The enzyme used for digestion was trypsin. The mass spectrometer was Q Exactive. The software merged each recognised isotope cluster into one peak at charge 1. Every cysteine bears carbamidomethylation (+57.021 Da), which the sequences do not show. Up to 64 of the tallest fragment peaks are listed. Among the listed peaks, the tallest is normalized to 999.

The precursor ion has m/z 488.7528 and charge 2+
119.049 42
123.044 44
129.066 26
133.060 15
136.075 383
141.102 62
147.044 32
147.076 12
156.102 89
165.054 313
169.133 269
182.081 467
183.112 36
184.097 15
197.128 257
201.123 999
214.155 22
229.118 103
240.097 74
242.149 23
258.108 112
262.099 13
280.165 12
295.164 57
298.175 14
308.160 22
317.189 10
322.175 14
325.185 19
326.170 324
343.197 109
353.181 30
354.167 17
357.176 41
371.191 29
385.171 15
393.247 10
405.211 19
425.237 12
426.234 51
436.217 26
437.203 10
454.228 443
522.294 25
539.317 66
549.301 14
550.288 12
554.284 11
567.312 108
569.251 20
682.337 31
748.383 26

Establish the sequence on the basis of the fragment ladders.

The precursor's neutral mass is 975.491 Da, given m/z 488.7528 and charge 2+.

y series, read from the C-terminus, beginning at water plus a proton (19.018):
y1 182.081: +163.063 = Y
y2 295.164: +113.083 = L/I
y? 748.383: +453.219 = unidentified residues
Subtract the last y ion from the whole peptide (MH+): 228.12 = a gap that fits D + L/I, or E + V (order open)

b series, N-terminal end first, starting from the mass of a proton (1.007):
b2 229.118: +228.111 = a gap that fits D + L/I, or E + V, or M + P (order open)
b3 326.170: +97.052 = P
b4 425.237: +99.067 = V
b5 554.284: +129.047 = E
b6 682.337: +128.053 = Q
MH+ less water exceeds the last b ion by 276.15, corresponding to a gap that fits L/I + Y (order open)

These singly charged ions give only part of the sequence: {228.111}PVEQLY. L is written for L/I.

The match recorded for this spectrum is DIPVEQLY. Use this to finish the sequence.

- DI: calculated 228.111, observed 228.111
Total: 975.491 Da calculated, 975.491 Da from the precursor.

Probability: 99%
Fragment assignments: y1 = 182.081; y2 = 295.164; y6 = 748.383; b2 = 229.118; b3 = 326.170; b4 = 425.237; b5 = 554.284; b6 = 682.337; y3-H2O = 405.211; b3-H2O = 308.160; a2 = 201.123; a3 = 298.175; internal PV-CO = 169.133; internal PV = 197.128; internal QL-CO = 214.155; internal EQ-H2O = 240.097; internal QL = 242.149; internal EQ = 258.108; internal EQL-H2O = 353.181; internal VEQ = 357.176; internal EQL = 371.191; internal PVEQ = 454.228; internal PVEQL = 567.312; immonium Y = 136.075